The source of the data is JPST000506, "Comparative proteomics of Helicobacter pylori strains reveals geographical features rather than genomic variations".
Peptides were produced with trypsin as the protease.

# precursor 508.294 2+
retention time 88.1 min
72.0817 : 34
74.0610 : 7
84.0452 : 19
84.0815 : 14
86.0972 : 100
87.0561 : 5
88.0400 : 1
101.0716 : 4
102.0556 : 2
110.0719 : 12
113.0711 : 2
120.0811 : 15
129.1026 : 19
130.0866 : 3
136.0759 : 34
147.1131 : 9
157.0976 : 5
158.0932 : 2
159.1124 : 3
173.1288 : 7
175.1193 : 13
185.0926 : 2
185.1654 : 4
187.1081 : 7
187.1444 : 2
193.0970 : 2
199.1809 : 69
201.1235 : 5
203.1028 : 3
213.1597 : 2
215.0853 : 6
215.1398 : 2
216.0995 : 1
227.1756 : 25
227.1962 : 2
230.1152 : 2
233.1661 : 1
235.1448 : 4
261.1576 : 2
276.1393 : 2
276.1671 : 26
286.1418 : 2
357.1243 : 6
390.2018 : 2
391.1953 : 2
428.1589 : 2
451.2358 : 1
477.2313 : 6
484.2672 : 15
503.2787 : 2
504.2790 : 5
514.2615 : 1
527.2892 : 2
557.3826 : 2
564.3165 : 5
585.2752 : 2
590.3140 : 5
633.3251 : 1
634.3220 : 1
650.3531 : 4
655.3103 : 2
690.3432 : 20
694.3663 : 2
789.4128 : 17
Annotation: 86.10 is imm L/I, 199.18 is a(2), 72.08 is imm V, 276.17 is y(2), 227.18 is b(2), 690.34 is y(6), 84.05 is imm E-18, 129.10 is internal VG-28, 789.41 is y(7), 175.12 is y(1), 74.06 is imm T, 504.28 is y(4), 157.10 is internal VG, 185.17 is internal IV-28, 286.14 is internal VGE, 391.20 is y(3), 102.06 is imm E, 158.09 is y(1)-17, 213.16 is internal IV, 633.33 is y(5), 88.04 is imm D
Leading candidate: LIVGEIDTR
Probability correct: 99%
Mods: none
Monoisotopic mass: 1014.5710 Da
Backbone bonds with an ion: 7 of 8
Residues the ladder does not order: none